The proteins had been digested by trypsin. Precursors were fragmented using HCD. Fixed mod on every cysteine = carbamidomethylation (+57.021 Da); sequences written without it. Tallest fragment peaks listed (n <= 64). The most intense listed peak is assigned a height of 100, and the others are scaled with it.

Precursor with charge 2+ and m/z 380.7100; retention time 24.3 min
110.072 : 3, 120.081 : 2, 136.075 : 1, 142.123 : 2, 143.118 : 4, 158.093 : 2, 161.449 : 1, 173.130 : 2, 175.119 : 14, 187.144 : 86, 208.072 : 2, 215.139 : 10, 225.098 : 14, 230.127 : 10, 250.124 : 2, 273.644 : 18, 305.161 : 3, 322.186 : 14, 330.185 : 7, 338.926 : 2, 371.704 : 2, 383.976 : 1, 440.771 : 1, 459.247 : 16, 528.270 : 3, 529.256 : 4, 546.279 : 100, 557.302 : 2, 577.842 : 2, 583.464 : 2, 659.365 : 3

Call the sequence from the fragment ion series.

The precursor at m/z 380.7100 with charge 2+ has a neutral mass of 759.405 Da.

y series | from C-terminus | start H2O + H+ (19.018):
y1 175.119: +156.101 = R
y2 322.186: +147.067 = F
y3 459.247: +137.061 = H
y4 546.279: +87.032 = S
y5 659.365: +113.086 = L/I
Interval from the last y ion to the full peptide (MH+): 101.05 = T

With a calculated mass of 759.403 Da, TLSHFR is the matched peptide. The steps do not tell L from I, so the letters chosen there are not shown by the ladders.

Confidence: confident
Peak identities:
y1+	175.12
y2+	322.19
y3+	459.25
y4+	546.28
y4++	273.64
y5+	659.37
y5++	330.19
b2+	215.14
y1-NH3+	158.09
y2-NH3+	305.16
y4-H2O+	528.27
y4-NH3+	529.26
a2+	187.14
prec-H2O++	371.70
int. SH	225.10
imm(H)	110.07
imm(F)	120.08